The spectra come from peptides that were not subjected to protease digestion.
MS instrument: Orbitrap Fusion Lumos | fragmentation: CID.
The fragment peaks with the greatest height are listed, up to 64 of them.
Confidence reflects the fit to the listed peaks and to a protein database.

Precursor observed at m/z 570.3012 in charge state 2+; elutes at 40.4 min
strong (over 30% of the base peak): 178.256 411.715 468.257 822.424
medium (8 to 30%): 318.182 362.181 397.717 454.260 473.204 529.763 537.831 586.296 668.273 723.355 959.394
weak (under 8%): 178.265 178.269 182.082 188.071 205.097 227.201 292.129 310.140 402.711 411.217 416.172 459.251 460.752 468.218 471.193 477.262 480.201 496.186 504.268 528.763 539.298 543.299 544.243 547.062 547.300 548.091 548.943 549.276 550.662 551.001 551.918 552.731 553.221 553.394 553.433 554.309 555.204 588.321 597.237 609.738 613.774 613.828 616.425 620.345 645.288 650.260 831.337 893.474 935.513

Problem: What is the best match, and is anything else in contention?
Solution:
1) RSQVDHVIW (prob. 99%)

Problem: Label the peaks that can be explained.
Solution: [(205.097, "y1"), (318.182, "y2"), (554.309, "y4"), (586.296, "b5"), (723.355, "b6"), (362.181, "b6^2"), (822.424, "b7"), (411.715, "b7^2"), (935.513, "b8"), (468.257, "b8^2"), (402.711, "b7-18^2"), (459.251, "b8-18^2")]
Further peaks fit a co-eluting peptide: YM[Oxidation]GQTAYQY/2 at m/z 570.74, with y1 182.082, y2 310.140, y3 473.204, b4 496.186, y4 544.243, b5 597.237, y5 645.288, b6 668.273, b7 831.337, b8 959.394